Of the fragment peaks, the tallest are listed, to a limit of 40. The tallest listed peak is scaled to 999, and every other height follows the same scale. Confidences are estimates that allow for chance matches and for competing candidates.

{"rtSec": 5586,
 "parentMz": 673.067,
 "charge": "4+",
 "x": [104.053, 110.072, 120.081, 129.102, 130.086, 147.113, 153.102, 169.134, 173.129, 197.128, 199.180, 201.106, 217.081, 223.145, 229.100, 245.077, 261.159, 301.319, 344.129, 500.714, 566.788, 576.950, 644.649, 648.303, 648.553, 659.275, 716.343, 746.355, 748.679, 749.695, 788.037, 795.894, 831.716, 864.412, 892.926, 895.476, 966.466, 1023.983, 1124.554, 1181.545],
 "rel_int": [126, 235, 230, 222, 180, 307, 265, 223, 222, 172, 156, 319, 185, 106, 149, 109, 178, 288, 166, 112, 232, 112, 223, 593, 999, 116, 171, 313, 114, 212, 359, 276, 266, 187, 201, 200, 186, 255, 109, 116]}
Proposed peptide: VPMN[Deamidated]TVDFGHVTEEWRDLQSAEK
How sure: probable
Modifications: deamidation on N4; Chemical formula: C117H177N31O40S; Theoretical neutral mass: 2688.2490 Da; Matched intensity: 77%; Bonds covered: 12 of 22; Species: Mus musculus; Precursor neutral mass: 2688.239 Da; Order not shown by the fragments: T5-V6, T12-E14, W15-E22
Assignments:
648.553	y22++++ 13C
648.303	y22++++
788.037	y20+++
201.106	int(PM-CO)
746.355	y12++
147.113	y1
795.894	y13++
831.716	y21+++
1023.983	y17++
110.072	immonium H
566.788	y9++
120.081	immonium F
169.134	a2
644.649	y16+++
129.102	y1-H2O
749.695	y19+++
892.926	y15++
864.412	y14++
966.466	y16++
217.081	int(N[Deamidated]T)
130.086	y1-NH3
197.128	b2
344.129	int(PMN[Deamidated])
229.100	int(PM)
104.053	immonium M
659.275	int(PMN[Deamidated]TVD)
1181.545	y20++

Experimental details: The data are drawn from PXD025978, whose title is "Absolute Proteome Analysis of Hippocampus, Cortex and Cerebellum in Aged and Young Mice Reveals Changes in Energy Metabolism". Origin (species): Mus musculus. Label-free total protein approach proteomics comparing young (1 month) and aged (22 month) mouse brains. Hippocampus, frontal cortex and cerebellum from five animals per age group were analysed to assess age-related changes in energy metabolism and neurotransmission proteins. Experimental condition: strain: C57BL/10J; extract: SDS lysate, MED FASP LysC and trypsin digest. Protein digestion was performed with trypsin. Spectra were acquired by HCD fragmentation; the instrument was Q Exactive HF.